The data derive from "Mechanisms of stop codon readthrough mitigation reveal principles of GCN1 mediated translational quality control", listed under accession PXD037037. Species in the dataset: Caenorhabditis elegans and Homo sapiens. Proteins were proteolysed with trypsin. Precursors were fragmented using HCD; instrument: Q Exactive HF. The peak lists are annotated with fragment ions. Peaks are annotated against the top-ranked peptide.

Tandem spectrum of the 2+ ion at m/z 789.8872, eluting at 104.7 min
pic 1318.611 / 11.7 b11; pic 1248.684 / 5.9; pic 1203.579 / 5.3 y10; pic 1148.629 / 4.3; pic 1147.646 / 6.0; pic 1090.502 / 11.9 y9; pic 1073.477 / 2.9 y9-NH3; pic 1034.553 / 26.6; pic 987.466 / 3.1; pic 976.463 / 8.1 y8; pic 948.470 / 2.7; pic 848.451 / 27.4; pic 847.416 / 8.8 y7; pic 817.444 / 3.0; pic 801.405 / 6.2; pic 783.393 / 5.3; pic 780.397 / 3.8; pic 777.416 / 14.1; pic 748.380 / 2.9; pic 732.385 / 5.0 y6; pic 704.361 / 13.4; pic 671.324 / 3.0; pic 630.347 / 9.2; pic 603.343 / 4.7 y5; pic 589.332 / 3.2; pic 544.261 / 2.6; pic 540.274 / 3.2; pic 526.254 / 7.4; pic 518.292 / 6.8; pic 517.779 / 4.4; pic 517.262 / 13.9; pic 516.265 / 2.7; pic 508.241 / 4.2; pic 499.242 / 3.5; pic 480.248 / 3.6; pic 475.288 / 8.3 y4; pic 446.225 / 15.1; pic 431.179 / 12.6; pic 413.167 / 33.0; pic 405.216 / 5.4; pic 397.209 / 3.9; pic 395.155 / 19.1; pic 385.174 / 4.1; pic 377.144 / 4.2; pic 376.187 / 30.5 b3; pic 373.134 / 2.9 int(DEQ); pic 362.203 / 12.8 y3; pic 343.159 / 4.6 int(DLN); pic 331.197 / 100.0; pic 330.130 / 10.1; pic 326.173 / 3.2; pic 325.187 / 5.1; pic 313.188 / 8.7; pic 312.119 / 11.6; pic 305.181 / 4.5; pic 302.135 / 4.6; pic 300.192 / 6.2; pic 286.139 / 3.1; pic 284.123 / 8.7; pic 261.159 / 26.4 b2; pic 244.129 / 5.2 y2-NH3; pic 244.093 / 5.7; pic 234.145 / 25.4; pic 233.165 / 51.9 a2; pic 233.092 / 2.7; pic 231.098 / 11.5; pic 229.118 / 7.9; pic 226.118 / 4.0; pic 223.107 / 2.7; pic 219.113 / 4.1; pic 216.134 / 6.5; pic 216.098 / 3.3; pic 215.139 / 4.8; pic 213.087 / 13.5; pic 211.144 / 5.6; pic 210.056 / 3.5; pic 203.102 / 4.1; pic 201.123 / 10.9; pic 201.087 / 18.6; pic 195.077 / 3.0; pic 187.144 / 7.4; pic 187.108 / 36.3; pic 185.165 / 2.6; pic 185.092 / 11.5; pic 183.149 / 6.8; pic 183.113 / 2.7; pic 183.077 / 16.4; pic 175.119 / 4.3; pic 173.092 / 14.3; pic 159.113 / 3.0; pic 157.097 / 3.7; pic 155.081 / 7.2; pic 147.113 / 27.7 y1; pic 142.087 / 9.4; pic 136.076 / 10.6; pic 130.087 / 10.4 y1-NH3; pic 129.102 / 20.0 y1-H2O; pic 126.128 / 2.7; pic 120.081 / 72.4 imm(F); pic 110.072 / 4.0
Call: FLDLNEDEQLTNK
Posterior probability: 0.99
Modifications: none; Calculated monoisotopic mass: 1577.7573 Da; Precursor mass error: +1.6 ppm; Explained intensity: 31%; Bonds covered: 11 of 12; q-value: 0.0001; Organism: Caenorhabditis elegans; Measured neutral mass: 1577.760 Da